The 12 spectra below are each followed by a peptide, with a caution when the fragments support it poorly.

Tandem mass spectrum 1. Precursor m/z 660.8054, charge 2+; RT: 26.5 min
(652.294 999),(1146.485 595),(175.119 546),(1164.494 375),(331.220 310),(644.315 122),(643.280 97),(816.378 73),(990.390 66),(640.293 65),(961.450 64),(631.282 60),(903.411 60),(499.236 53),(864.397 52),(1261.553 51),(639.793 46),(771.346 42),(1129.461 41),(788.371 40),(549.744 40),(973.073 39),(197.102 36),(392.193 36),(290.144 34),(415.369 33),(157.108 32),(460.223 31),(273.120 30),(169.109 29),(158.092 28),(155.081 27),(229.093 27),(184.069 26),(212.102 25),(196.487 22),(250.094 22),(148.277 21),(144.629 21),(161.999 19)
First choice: RGGGGGGPGYSQDR
Match probability: 0.90
Modifications: none | Matched intensity: 69% | Stretches of unproven order: P8-Y10
Peaks accounted for: 155.081 (int. GP) | 157.108 (y1-H2O) | 158.092 (y1-NH3) | 175.119 (y1) | 197.102 (b2-NH3) | 212.102 (int. GGP) | 229.093 (int. GGGG) | 273.120 (y2-NH3) | 290.144 (y2) | 499.236 (b7) | 652.294 (parent-NH3²⁺) | 816.378 (b10) | 903.411 (b11) | 1129.461 (b13-NH3) | 1146.485 (b13) | 1164.494 (y13)

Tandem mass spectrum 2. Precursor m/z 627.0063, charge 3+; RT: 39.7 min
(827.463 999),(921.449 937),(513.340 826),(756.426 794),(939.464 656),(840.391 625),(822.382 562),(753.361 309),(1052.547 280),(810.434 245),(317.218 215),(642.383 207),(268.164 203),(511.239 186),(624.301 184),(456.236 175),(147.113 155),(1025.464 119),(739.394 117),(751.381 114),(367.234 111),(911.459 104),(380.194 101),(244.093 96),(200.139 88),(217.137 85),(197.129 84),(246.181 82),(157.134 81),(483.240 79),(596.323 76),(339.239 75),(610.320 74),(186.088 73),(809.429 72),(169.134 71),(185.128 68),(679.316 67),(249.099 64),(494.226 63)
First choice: MLEHLESVLANEPVAVK
Match probability: 0.99
Modifications: none | Matched intensity: 87% | Organism: Arabidopsis thaliana | Stretches of unproven order: M1-H4, L5-E6, P13-V14
Peaks accounted for: 147.113 (y1) | 157.134 (int. LA-CO) | 169.134 (int. PV-CO) | 185.128 (int. LA) | 186.088 (int. AN) | 197.129 (int. PV) | 217.137 (a2) | 244.093 (int. NE) | 246.181 (y2) | 268.164 (int. PVA) | 317.218 (y3) | 367.234 (int. PVAV) | 380.194 (int. LEH) | 483.240 (a4) | 511.239 (b4) | 513.340 (y5) | 642.383 (y6) | 739.394 (y7-NH3) | 753.361 (b6) | 756.426 (y7) | 809.429 (y15-NH3²⁺) | 810.434 (y8-NH3) | 822.382 (b7-H2O) | 827.463 (y8) | 840.391 (b7) | 921.449 (b8-H2O) | 939.464 (b8) | 1052.547 (b9)

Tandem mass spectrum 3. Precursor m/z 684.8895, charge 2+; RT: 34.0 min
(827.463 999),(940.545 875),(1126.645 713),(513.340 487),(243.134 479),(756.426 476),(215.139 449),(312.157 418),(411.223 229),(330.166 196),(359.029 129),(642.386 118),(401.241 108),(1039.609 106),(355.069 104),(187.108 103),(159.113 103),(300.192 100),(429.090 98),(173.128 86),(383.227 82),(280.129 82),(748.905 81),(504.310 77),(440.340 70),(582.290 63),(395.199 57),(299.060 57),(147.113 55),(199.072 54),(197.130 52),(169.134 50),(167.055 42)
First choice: LESVLANEPVAVK
Match probability: 0.99
Modifications: none | Matched intensity: 83% | Organism: Arabidopsis thaliana | Stretches of unproven order: L1-E2, P9-V12
Peaks accounted for: 147.113 (y1) | 159.113 (int. SV-CO) | 169.134 (int. PV-CO) | 187.108 (int. SV) | 197.130 (int. PV) | 215.139 (a2) | 243.134 (b2) | 300.192 (y3-NH3) | 312.157 (b3-H2O) | 330.166 (b3) | 411.223 (b4-H2O) | 513.340 (y5) | 642.386 (y6) | 756.426 (y7) | 827.463 (y8) | 940.545 (y9) | 1039.609 (y10) | 1126.645 (y11)

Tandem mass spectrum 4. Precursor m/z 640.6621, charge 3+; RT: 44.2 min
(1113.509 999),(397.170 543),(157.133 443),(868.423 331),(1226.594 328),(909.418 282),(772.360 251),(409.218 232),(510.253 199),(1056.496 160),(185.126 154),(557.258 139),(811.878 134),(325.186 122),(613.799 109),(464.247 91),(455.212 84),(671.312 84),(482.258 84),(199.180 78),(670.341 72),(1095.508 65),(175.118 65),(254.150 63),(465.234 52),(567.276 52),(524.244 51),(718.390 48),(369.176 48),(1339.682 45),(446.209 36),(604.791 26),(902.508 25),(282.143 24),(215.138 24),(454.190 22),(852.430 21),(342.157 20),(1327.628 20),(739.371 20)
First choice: ALLN[Ammonia-loss]ADLIGFHTFDYAR
Match probability: 0.70
Peaks accounted for: 157.133 (a2) | 175.118 (y1) | 185.126 (b2) | 282.143 (int. LN[Ammonia-loss]A) | 342.157 (int. GFH) | 397.170 (int. LN[Ammonia-loss]AD) | 409.218 (y3) | 446.209 (y7-H2O²⁺) | 455.212 (y7²⁺) | 524.244 (y4) | 557.258 (y9²⁺) | 604.791 (y10-H2O²⁺) | 613.799 (y10²⁺) | 670.341 (y11²⁺) | 671.312 (y5) | 772.360 (y6) | 811.878 (y14²⁺) | 868.423 (y15²⁺) | 909.418 (y7) | 1056.496 (y8) | 1113.509 (y9) | 1226.594 (y10) | 1339.682 (y11)

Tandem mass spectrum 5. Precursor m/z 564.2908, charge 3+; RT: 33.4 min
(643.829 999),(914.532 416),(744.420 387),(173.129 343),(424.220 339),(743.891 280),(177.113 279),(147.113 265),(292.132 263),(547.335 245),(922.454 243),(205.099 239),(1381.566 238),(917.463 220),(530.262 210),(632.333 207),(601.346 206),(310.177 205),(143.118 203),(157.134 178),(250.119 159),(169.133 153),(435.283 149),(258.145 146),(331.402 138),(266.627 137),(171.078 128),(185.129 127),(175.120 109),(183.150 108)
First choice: FGSIGVAHN[Deamidated]GNLVNYK
Match probability: 0.75
Runners-up: FGSIGVAHNGN[Deamidated]LVNYK 0.15
The peaks do not settle the modification site.
Peaks accounted for, taking the likeliest candidate: 147.113 (y1) | 205.099 (b2) | 258.145 (int. GSI) | 292.132 (b3) | 310.177 (y2) | 424.220 (y3) | 530.262 (y9²⁺) | 632.333 (b7) | 643.829 (y12²⁺) | 743.891 (y14²⁺) | 922.454 (y8)

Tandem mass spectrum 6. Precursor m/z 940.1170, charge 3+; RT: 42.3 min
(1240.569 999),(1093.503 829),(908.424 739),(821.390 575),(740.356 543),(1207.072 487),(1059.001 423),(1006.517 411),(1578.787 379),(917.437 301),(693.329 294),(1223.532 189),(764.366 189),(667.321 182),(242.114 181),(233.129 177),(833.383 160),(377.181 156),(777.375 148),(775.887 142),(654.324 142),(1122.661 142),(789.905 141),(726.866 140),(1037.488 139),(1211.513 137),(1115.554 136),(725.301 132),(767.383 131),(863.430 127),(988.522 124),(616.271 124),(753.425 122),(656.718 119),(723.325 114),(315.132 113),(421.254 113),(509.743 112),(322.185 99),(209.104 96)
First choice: SGPYGQIFRPDNFVFGQSGAGNNW[Trp->Kynurenin]AK
Match probability: 0.35
Peaks accounted for: 242.114 (b3) | 509.743 (y10-H2O²⁺) | 693.329 (y6) | 740.356 (b13²⁺) | 764.366 (y7) | 821.390 (y8) | 833.383 (b8-NH3) | 863.430 (b15²⁺) | 908.424 (y9) | 1006.517 (b9) | 1093.503 (y11) | 1223.532 (y12-NH3) | 1240.569 (y12) | 1578.787 (b14)

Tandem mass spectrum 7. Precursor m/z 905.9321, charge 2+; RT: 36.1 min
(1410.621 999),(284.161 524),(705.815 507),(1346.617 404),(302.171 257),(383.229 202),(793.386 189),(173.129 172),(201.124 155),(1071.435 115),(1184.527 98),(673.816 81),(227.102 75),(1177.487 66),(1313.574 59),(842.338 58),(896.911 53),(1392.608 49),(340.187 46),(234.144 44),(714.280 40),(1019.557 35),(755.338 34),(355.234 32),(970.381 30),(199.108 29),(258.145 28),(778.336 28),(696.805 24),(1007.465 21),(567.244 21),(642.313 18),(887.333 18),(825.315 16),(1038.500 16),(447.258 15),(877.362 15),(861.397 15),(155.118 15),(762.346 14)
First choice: SLTVPELTQQM[Oxidation]W[Dioxidation]DSK
Match probability: 0.90
Modifications: oxidation on M11 and dioxidation on W12 | Matched intensity: 89% | Stretches of unproven order: S1-L2, W12-D13, S14-K15
Peaks accounted for: 173.129 (a2) | 199.108 (int. PE-CO) | 201.124 (b2) | 227.102 (int. PE) | 234.144 (y2) | 284.161 (b3-H2O) | 302.171 (b3) | 340.187 (int. PEL) | 383.229 (b4-H2O) | 567.244 (y4) | 673.816 (y11-CH4SO²⁺) | 696.805 (y11-H2O²⁺) | 705.815 (y11²⁺) | 714.280 (y5) | 755.338 (y12²⁺) | 778.336 (y6-CH4SO) | 825.315 (y6-NH3) | 842.338 (y6) | 896.911 (parent-H2O²⁺) | 970.381 (y7) | 1071.435 (y8) | 1184.527 (y9) | 1313.574 (y10) | 1346.617 (y11-CH4SO) | 1392.608 (y11-H2O) | 1410.621 (y11)

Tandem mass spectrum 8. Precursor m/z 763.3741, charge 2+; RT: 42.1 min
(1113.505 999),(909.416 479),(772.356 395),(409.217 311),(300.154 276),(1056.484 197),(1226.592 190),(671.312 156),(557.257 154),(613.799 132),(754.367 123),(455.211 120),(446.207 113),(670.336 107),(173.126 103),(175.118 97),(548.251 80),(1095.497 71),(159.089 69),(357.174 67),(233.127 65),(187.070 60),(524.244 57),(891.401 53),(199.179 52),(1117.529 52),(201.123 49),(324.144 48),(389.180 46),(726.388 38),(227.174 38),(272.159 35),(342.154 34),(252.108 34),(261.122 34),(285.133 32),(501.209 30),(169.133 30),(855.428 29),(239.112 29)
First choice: ADLIGFHTFDYAR
Match probability: 0.99
Modifications: none | Matched intensity: 89% | Organism: Arabidopsis thaliana | Stretches of unproven order: A1-D2, Y11-A12
Peaks accounted for: 175.118 (y1) | 187.070 (b2) | 199.179 (int. LI-CO) | 227.174 (int. LI) | 239.112 (int. HT) | 272.159 (a3) | 285.133 (int. FH) | 300.154 (b3) | 342.154 (int. GFH) | 409.217 (y3) | 446.207 (y7-H2O²⁺) | 455.211 (y7²⁺) | 501.209 (int. HTFD) | 524.244 (y4) | 548.251 (y9-H2O²⁺) | 557.257 (y9²⁺) | 613.799 (y10²⁺) | 670.336 (y11²⁺) | 671.312 (y5) | 754.367 (parent-H2O²⁺) | 772.356 (y6) | 855.428 (b8) | 891.401 (y7-H2O) | 909.416 (y7) | 1056.484 (y8) | 1095.497 (y9-H2O) | 1113.505 (y9) | 1117.529 (b10) | 1226.592 (y10)

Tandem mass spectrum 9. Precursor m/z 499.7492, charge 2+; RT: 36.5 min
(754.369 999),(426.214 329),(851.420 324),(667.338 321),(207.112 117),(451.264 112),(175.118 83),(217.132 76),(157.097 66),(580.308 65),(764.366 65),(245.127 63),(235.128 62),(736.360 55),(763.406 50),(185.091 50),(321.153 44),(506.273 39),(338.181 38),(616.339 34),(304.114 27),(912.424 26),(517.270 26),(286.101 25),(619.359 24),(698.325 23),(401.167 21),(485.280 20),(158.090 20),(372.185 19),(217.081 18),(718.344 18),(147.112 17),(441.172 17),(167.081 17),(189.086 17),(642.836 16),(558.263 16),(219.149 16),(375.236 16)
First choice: FPSSEIYR
Match probability: 0.99
Modifications: none | Matched intensity: 82% | Stretches of unproven order: none
Peaks accounted for: 157.097 (int. PS-CO) | 158.090 (y1-NH3) | 167.081 (int. PS-H2O) | 175.118 (y1) | 185.091 (int. PS) | 189.086 (int. SE-CO) | 217.081 (int. SE) | 217.132 (a2) | 245.127 (b2) | 286.101 (int. SSE-H2O) | 304.114 (int. SSE) | 321.153 (y2-NH3) | 338.181 (y2) | 401.167 (int. PSSE) | 426.214 (y7²⁺) | 451.264 (y3) | 580.308 (y4) | 667.338 (y5) | 736.360 (y6-H2O) | 754.369 (y6) | 851.420 (y7)

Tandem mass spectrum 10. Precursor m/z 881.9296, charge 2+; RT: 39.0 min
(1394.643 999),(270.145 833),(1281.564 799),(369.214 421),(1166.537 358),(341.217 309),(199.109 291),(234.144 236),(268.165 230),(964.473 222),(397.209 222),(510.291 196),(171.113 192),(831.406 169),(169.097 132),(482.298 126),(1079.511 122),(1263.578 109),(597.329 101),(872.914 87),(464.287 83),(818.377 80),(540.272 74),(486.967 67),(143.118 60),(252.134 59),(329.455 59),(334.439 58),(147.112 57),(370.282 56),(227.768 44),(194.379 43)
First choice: NRPLSDEELDAMFPK as its M+1 isotope
Match probability: 0.35
Peaks accounted for: 147.112 (y1) | 872.914 (parent-NH3²⁺) | 1079.511 (y9) | 1263.578 (y11-H2O) | 1281.564 (y11) | 1394.643 (y12)

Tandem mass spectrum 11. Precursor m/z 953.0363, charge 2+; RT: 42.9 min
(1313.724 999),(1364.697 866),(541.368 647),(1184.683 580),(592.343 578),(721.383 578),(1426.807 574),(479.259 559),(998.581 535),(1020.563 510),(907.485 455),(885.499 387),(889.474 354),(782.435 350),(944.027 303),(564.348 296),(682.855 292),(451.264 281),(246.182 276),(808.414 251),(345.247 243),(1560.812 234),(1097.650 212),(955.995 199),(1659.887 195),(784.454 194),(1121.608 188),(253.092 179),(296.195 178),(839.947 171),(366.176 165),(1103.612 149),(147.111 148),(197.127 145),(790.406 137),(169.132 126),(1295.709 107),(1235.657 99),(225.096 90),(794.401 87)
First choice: LLDHLESVLTNEPVVVK
Match probability: 0.99
Modifications: none | Matched intensity: 98% | Stretches of unproven order: P13-V14
Peaks accounted for: 147.111 (y1) | 169.132 (int. PV-CO) | 197.127 (int. PV) | 225.096 (int. DH-CO) | 246.182 (y2) | 253.092 (int. DH) | 296.195 (int. PVV) | 345.247 (y3) | 366.176 (int. LDH) | 451.264 (a4) | 479.259 (b4) | 541.368 (y5) | 564.348 (a5) | 592.343 (b5) | 682.855 (b12²⁺) | 721.383 (b6) | 782.435 (y14²⁺) | 784.454 (y7) | 790.406 (b7-H2O) | 808.414 (b7) | 839.947 (y15²⁺) | 885.499 (y8) | 889.474 (b8-H2O) | 907.485 (b8) | 944.027 (parent-H2O²⁺) | 998.581 (y9) | 1020.563 (b9) | 1097.650 (y10) | 1103.612 (b10-H2O) | 1121.608 (b10) | 1184.683 (y11) | 1235.657 (b11) | 1295.709 (y12-H2O) | 1313.724 (y12) | 1364.697 (b12) | 1426.807 (y13) | 1560.812 (b14) | 1659.887 (b15)

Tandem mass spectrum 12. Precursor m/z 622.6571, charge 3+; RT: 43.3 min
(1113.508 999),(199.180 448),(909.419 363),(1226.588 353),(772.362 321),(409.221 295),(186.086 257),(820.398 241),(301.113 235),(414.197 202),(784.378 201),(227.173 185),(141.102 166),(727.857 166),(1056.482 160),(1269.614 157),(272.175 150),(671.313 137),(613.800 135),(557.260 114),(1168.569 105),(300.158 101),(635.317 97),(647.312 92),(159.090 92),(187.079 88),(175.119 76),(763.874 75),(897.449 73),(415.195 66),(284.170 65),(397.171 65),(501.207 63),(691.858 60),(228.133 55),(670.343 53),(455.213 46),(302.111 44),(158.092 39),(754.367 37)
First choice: LLNADLIGFHTFDYAR
Match probability: 0.99
Modifications: none | Matched intensity: 74% | Organism: Arabidopsis thaliana | Stretches of unproven order: N3-A4, F12-D13, Y14-A15
Peaks accounted for: 158.092 (y1-NH3) | 175.119 (y1) | 186.086 (int. NA) | 199.180 (a2) | 227.173 (b2) | 228.133 (int. LN) | 301.113 (int. NAD) | 409.221 (y3) | 414.197 (int. LNAD) | 455.213 (y7²⁺) | 501.207 (int. HTFD) | 557.260 (y9²⁺) | 613.800 (y10²⁺) | 670.343 (y11²⁺) | 671.313 (y5) | 727.857 (y12²⁺) | 772.362 (y6) | 820.398 (y14²⁺) | 909.419 (y7) | 1056.482 (y8) | 1113.508 (y9) | 1226.588 (y10)

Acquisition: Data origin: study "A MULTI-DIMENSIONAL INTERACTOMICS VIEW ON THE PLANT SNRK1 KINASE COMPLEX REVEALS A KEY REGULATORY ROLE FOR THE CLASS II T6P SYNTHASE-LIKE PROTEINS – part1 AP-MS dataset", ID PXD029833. Sample: Arabidopsis thaliana. The study maps the protein interaction landscape of the plant SnRK1 kinase complex in Arabidopsis. This part holds affinity purification–mass spectrometry runs of GSrhino-tagged SnRK1 subunits and interactors, expressed in cell cultures or seedlings, with some experiments using DSP cross-linking or digitonin. Proteins were proteolysed with trypsin.